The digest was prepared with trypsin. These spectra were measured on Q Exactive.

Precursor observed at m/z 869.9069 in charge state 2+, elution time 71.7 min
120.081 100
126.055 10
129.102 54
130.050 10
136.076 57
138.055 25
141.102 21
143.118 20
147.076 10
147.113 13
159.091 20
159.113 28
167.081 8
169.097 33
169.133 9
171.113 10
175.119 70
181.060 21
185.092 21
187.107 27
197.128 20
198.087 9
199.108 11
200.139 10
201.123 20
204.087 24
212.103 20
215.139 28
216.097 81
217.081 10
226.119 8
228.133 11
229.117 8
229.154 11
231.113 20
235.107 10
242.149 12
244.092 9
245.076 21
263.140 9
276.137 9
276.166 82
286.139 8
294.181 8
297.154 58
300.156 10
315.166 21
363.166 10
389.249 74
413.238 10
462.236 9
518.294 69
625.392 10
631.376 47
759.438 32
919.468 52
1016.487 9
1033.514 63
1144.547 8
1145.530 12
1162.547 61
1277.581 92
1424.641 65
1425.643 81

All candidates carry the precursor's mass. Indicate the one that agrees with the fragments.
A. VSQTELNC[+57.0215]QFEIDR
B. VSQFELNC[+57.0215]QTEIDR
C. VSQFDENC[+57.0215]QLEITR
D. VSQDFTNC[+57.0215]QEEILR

C, that is, VSQFDENC[+57.0215]QLEITR.

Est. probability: 0.99
Fragment annotation: 120.081 is imm F; 1277.581 is y10; 276.166 is y2; 1425.643 is y11 isotope; 216.097 is int. SQ; 389.249 is y3; 175.119 is y1; 518.294 is y4; 1424.641 is y11; 1033.514 is y8; 1162.547 is y9; 297.154 is b3-H2O; 919.468 is y7; 631.376 is y5; 169.097 is b2-H2O; 759.438 is y6; 159.113 is a2; 215.139 is int. IT; 187.107 is b2; 245.076 is int. DE; 315.166 is b3; 197.128 is int. IT-H2O; 242.149 is int. QL; 1145.530 is y9-NH3; 217.081 is int. DE-CO; 363.166 is int. SQF; 1016.487 is y8-NH3; 244.092 is int. EN; 462.236 is b4; 198.087 is int. SQ-H2O; 1144.547 is y9-H2O